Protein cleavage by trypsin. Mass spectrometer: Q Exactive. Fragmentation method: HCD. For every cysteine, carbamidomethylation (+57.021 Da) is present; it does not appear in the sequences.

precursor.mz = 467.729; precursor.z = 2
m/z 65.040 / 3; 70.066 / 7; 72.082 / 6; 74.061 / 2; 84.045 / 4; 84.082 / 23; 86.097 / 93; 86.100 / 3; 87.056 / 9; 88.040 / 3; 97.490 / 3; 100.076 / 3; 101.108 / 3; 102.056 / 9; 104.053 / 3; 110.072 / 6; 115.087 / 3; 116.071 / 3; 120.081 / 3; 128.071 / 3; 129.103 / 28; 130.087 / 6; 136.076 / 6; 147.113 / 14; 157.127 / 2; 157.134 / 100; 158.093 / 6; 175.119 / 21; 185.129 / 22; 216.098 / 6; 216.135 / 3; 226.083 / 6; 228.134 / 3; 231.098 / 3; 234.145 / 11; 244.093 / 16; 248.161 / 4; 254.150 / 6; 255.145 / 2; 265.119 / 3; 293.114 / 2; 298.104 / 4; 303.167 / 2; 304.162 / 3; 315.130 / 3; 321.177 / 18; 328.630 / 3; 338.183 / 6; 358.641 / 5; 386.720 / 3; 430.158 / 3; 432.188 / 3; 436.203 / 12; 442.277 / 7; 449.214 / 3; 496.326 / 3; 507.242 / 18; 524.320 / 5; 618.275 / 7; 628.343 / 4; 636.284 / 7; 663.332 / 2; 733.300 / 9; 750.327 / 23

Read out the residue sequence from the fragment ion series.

Since the precursor at m/z 467.729 has charge 2+, its neutral mass is 933.443 Da.

y-ion series, C-terminus onward, starting at 19.018 (water plus a proton):
y1 147.113: +128.095 = K
y2 234.145: +87.032 = S
y3 321.177: +87.032 = S
y4 436.203: +115.026 = D
y5 507.242: +71.039 = A
y6 636.284: +129.042 = E
y7 750.327: +114.043 = N
The last y ion falls 184.12 short of MH+, which corresponds to perhaps A + L/I (order unknown)

That gives [184.12]NEADSSK; these steps do not settle the rest.

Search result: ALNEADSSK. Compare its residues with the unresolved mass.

Gap 184.12 -> AL (184.121)
The peptide's calculated mass is 933.440 Da.

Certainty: 99%
Fragment ions: a2 = 157.134, imm L/I = 86.097, y1-18 = 129.103, imm K-17 = 84.082, y7 = 750.327, b2 = 185.129, y3 = 321.177, y5 = 507.242, int(NE) = 244.093, y1 = 147.113, y4 = 436.203, y2 = 234.145, imm N = 87.056, imm E = 102.056, y7-17 = 733.300, y6 = 636.284, y6-18 = 618.275, y1-17 = 130.087, int(NE-18) = 226.083, int(NE-28) = 216.098, imm E-18 = 84.045, int(LN) = 228.134, int(NEAD) = 430.158, imm D = 88.040, y2-18 = 216.135, int(NEA) = 315.130, imm K = 101.108, y3-18 = 303.167